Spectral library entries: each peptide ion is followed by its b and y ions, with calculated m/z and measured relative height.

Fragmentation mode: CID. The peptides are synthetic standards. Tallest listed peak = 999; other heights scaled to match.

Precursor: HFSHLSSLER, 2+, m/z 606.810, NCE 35
1075.553=124 y9
1038.500=140 b9
928.485=999 y8
909.458=63 b8
841.453=317 y7
796.374=19 b7
709.342=33 b6
704.394=144 y6
622.310=77 b5
591.310=399 y5
538.280=536 y9++
509.226=56 b4
504.278=56 y4
464.746=44 y8++
455.233=14 b8++
421.230=103 y7++
417.246=49 y3
398.690=21 b7++
372.167=68 b3
355.174=31 b6++
304.162=23 y2
296.158=17 y5++
285.135=486 b2
175.119=76 y1

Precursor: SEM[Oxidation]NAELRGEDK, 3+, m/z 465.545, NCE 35
1178.547=1 y10
1031.512=1 y9
1004.447=1 b9
947.425=3 b8
917.469=10 y8
846.432=3 y7
791.324=9 b7
717.389=4 y6
678.240=16 b6
654.298=32 y11++
624.762=38 b11++
604.305=9 y5
589.777=999 y10++
567.248=56 b10++
549.197=22 b5
516.259=130 y9++
478.160=6 b4
474.216=7 b8++
423.719=64 y7++
391.182=11 y3
364.117=16 b3
359.198=125 y6++
302.656=6 y5++
262.140=75 y2
224.606=2 y4++
217.082=103 b2
196.095=1 y3++
147.113=21 y1

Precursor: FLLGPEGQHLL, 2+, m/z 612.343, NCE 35
1092.584=27 b10
1076.610=8 y10
979.500=185 b9
963.526=511 y9
850.442=999 y8
842.441=81 b8
793.420=434 y7
696.367=20 y6
657.361=84 b6
567.325=390 y5
546.795=976 b10++
538.809=76 y10++
528.318=58 b5
490.253=207 b9++
482.267=995 y9++
431.265=93 b4
425.725=56 y8++
397.214=225 y7++
382.245=140 y3
374.244=147 b3
284.166=25 y5++
261.160=428 b2
245.186=29 y2

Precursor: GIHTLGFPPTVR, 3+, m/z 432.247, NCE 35
823.446=1 b8
773.430=1 y7
726.393=319 b7
716.409=2 y6
619.356=3 y11++
579.325=13 b6
569.341=182 y5
562.814=3 y10++
522.303=5 b5
511.277=17 b10++
494.285=4 y9++
472.288=329 y4
460.753=10 b9++
412.227=542 b8++
409.219=8 b4
387.219=5 y7++
375.235=14 y3
363.700=129 b7++
308.172=2 b3
290.166=2 b6++
285.174=999 y5++
274.187=3 y2
261.655=4 b5++
236.648=9 y4++
205.113=2 b4++
188.121=1 y3++
175.119=11 y1
171.113=2 b2

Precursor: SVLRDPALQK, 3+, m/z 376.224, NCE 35
852.494=1 b8
739.410=1 b7
671.372=1 y6
668.373=1 b6
571.320=10 b5
556.345=17 y5
520.317=10 y9++
490.780=4 b9++
470.782=999 y8++
459.293=6 y4
456.293=1 b4
426.751=4 b8++
414.240=25 y7++
388.255=29 y3
370.208=35 b7++
334.690=6 b6++
300.192=3 b3
286.164=16 b5++
278.676=22 y5++
275.171=3 y2
230.150=1 y4++
228.650=1 b4++
194.631=2 y3++
187.108=93 b2
147.113=2 y1

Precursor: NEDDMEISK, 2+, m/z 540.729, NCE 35
966.408=24 y8
934.346=17 b8
847.314=57 b7
837.366=999 y7
734.230=35 b6
722.339=158 y6
607.312=78 y5
605.187=20 b5
483.708=25 y8++
476.271=102 y4
474.147=47 b4
419.187=2 y7++
361.673=1 y6++
359.120=37 b3
347.229=79 y3
304.160=11 y5++
244.093=206 b2
234.145=105 y2

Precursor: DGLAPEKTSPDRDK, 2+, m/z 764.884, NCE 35
1382.655=15 b13
1267.628=17 b12
1243.628=66 y11
1172.591=417 y10
1111.527=130 b11
1075.538=42 y9
996.500=34 b10
946.495=135 y8
899.447=63 b9
818.400=236 y7
812.415=79 b8
717.353=205 y6
711.367=154 b7
707.370=999 y13++
691.831=350 b13++
678.859=33 y12++
634.318=52 b12++
630.321=84 y5
622.318=200 y11++
586.799=478 y10++
583.272=29 b6
533.268=15 y4
473.751=18 y8++
454.230=14 b5
418.241=183 y3
357.177=25 b4
356.187=11 b7++
286.140=127 b3
262.140=9 y2

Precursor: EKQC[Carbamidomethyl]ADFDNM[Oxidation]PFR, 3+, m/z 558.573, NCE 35
1255.472=7 b10
1128.478=9 y9
1108.436=14 b9
1057.441=21 y8
994.393=39 b8
942.414=56 y7
879.367=23 b7
795.345=164 y6
772.835=10 y12++
750.300=57 b12++
732.298=634 b6
708.787=80 y11++
680.318=177 y5
676.766=16 b11++
644.758=47 y10++
628.240=355 b10++
617.271=39 b5
566.276=152 y4
564.743=18 y9++
546.234=132 b4
529.224=255 y8++
497.700=55 b8++
471.711=293 y7++
440.187=47 b7++
419.240=999 y3
398.176=70 y6++
386.203=33 b3
366.653=40 b6++
340.663=167 y5++
322.187=44 y2
309.139=8 b5++
283.641=55 y4++
273.621=3 b4++
258.145=11 b2
210.124=57 y3++
175.119=62 y1